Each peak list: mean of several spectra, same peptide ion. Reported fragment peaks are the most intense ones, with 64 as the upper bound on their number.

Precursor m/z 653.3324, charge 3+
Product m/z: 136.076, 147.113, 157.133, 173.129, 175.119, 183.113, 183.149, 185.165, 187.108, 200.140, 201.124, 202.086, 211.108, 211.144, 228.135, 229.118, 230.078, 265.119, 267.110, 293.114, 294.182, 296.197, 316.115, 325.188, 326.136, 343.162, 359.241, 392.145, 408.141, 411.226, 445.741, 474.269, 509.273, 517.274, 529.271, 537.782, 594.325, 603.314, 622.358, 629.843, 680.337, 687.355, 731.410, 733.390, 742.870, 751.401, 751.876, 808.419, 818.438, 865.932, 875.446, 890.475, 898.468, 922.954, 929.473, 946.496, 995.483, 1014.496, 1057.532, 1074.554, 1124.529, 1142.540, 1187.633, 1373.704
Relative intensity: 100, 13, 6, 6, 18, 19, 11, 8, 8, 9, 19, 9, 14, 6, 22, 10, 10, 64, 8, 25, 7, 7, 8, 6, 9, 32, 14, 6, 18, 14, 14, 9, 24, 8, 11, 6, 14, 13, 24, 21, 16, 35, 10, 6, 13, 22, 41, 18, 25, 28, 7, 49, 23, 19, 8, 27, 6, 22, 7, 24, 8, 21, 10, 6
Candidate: LNDLEDALQQAK(ox)EDLAR
Posterior probability: 99%
Mods: oxidation on K12
Molecular formula: C81H136N24O32
Theoretical neutral mass: 1956.9752 Da
Residues the ladder does not order: A11-K12, L15-A16
Explained peaks:
y1	175.119
a2	200.140
internal DL-CO	201.124
internal ND-CO	202.086
b2-NH3	211.108
b2	228.135
internal DL	229.118
internal ND	230.078
internal EDA	316.115
b3-NH3	326.136
b3	343.162
y3	359.241
y4	474.269
y9-NH3^2+	529.271
y9^2+	537.782
y10^2+	594.325
y5	603.314
y11^2+	629.843
y12^2+	687.355
b13^2+	742.870
y13^2+	751.876
y14^2+	808.419
y7	818.438
y15^2+	865.932
y16^2+	922.954
y8-NH3	929.473
y8	946.496
y9-NH3	1057.532
y9	1074.554
y10	1187.633
y12	1373.704

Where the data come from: Species: Escherichia coli. Peptide fragmentation: HCD.